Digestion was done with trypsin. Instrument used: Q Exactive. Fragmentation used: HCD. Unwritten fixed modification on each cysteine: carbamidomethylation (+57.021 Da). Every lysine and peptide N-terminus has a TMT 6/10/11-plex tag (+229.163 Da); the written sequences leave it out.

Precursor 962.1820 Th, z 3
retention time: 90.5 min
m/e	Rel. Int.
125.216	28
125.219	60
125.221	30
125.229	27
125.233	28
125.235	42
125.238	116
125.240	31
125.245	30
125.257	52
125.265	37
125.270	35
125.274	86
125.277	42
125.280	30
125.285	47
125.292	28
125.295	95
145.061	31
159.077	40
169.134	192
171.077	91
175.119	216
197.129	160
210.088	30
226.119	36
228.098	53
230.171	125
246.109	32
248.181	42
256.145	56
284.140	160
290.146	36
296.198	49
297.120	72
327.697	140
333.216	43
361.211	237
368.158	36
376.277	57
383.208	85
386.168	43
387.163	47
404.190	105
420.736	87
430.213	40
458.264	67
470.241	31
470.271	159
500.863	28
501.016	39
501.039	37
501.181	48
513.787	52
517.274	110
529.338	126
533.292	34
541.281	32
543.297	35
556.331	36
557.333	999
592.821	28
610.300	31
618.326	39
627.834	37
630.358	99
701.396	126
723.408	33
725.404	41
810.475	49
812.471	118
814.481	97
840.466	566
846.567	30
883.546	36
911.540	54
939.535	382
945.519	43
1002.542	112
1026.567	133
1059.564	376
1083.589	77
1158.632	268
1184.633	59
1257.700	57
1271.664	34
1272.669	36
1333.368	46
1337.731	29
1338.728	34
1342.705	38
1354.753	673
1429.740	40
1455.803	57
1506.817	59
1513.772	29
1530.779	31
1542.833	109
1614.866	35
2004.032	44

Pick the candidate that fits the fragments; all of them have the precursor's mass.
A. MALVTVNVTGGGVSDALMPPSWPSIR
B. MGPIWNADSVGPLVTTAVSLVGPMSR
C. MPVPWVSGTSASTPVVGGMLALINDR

Pick C, MPVPWVSGTSASTPVVGGMLALINDR.

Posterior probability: 99%
Ions assigned:
b3	557.333
y13	1354.753
b5	840.466
b6	939.535
y10	1059.564
y11	1158.632
b1	361.211
y1	175.119
int PV-CO	169.134
int PV	197.129
int PW	284.140
b7	1026.567
a3	529.338
y6	701.396
intact tag	230.171
a5	812.471
y9	1002.542
y4	517.274
y15	1542.833
y3	404.190
y5	630.358
y7	814.481
int VPW	383.208
b8	1083.589
b2	458.264
b9	1184.633
y12	1257.700
y14	1455.803
int PW-CO	256.145
a6	911.540
int SGT-H2O	228.098
int PVV	296.198
y3-NH3	387.163
a1	333.216
y8	945.519
b12	1429.740
int WVSG	430.213
int GT	159.077
b11	1342.705
b10 iso1	1272.669
y2	290.146
y13-NH3 iso1	1338.728
b10	1271.664
int PVVGGM	541.281
int SGT	246.109
b13	1530.779
int SG	145.061
int PWVS	470.241
y13-NH3	1337.731